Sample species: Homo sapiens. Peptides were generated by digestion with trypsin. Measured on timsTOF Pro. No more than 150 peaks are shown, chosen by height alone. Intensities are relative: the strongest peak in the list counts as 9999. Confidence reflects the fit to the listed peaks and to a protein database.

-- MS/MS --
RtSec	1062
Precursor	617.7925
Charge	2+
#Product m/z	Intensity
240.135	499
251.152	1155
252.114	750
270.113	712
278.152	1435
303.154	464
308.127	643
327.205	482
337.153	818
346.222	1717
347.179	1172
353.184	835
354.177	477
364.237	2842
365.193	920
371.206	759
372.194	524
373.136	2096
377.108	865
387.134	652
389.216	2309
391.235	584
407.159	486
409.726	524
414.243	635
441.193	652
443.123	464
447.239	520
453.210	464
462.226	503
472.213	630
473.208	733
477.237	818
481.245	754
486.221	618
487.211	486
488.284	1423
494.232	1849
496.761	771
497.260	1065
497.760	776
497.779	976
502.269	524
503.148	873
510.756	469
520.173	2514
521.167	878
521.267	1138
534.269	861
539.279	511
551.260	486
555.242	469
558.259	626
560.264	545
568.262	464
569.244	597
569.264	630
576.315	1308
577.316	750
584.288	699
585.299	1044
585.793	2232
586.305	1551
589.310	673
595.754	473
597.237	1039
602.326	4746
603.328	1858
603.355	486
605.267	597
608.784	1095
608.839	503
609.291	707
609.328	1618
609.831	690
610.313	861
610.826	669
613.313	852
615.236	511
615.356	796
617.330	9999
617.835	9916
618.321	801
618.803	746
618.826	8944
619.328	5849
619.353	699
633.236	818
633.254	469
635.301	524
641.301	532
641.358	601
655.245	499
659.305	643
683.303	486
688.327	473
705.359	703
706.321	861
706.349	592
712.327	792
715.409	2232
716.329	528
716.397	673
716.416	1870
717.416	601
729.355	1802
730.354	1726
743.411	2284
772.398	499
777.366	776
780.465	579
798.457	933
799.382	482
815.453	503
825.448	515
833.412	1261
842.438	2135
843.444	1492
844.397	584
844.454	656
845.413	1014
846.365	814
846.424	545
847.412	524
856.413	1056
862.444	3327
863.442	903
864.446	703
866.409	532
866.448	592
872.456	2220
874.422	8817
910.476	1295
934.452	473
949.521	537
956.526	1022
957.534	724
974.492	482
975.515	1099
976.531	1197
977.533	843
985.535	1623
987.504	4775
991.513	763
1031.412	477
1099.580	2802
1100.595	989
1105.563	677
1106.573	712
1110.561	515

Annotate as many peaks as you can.
602.33 [y5] | 862.44 [y7] | 520.17 [b4] | 389.22 [y3] | 585.79 [precursor-CH4SO^2] | 715.41 [y6] | 373.14 [b3] | 716.42 [y6+i] | 603.33 [y5+i] | 488.28 [y4] | 608.78 [precursor-H2O^2] | 585.30 [y5-NH3] | 845.41 [y7-NH3] | 863.44 [y7+i] | 503.15 [b4-NH3] | 846.37 [b7] | 371.21 [y3-H2O] | 609.29 [precursor-H2O^2+i] | 864.45 [y7+2i] | 717.42 [y6+2i] | 846.42 [y7-NH3+i] | 372.19 [y3-NH3] | 615.24 [b5-H2O] | 683.30 [b6-CH4SO] | 327.21 [int LNV] | 633.25 [b5]

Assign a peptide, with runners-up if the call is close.
DEQM(+15.99)LNVQNK, confident, 99%

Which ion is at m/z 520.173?
m/z: 520.173 | Ion: b4 | Description: the first 4 residues (DEQM), charge 1+

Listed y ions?
y3, y4, y5, y6 and y7.